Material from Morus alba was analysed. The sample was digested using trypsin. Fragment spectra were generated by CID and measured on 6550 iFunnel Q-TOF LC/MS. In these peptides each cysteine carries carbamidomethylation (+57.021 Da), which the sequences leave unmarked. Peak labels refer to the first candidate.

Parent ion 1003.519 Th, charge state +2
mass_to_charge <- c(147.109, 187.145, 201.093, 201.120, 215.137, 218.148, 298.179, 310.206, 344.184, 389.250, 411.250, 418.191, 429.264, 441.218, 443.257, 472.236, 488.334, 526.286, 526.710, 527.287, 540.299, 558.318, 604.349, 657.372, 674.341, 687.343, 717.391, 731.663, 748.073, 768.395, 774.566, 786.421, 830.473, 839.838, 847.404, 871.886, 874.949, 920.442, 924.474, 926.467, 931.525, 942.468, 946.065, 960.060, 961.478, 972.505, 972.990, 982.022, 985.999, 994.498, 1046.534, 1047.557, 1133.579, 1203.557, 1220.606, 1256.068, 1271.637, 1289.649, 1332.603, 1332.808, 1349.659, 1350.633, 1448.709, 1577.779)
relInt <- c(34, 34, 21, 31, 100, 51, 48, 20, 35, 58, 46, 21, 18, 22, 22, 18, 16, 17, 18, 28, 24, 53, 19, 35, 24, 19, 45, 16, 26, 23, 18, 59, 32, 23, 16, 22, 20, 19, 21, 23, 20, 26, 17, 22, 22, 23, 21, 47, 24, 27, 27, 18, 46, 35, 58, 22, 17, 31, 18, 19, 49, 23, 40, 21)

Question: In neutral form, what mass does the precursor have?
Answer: Using (m/z − 1.00728) × 2, the mass is 2005.023 Da.

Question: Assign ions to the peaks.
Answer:
m/z 187.145: a2
m/z 201.120: y2-NH3
m/z 215.137: b2
m/z 218.148: y2
m/z 298.179: b3-H2O
m/z 344.184: internal TLE
m/z 389.250: y3
m/z 429.264: b4
m/z 540.299: b5-H2O
m/z 558.318: b5
m/z 657.372: b6
m/z 717.391: y6
m/z 786.421: b7
m/z 830.473: y7
m/z 931.525: y8
m/z 942.468: b9-H2O
m/z 994.498: p-H2O 2+
m/z 1046.534: y9
m/z 1133.579: y10
m/z 1220.606: y11
m/z 1271.637: b12-H2O
m/z 1289.649: b12
m/z 1332.603: y12-NH3
m/z 1349.659: y12
m/z 1448.709: y13
m/z 1577.779: y14

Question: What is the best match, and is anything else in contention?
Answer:
1) TITLEVESSDTIDNVK[+43.0058]AK [strong]

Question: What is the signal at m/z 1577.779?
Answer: m/z 1577.779, ion y14, the last 14 residues (EVESSDTIDNVKAK), charge 1+.

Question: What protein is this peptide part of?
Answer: Ubiquitin-40S ribosomal protein S27a (L484_024415, W9SLL1, Morus notabilis), residues 12 to 29 (shared; other genes: 1).

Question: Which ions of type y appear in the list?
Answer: y2, y3, y6, y7, y8, y9, y10, y11, y12, y13 and y14.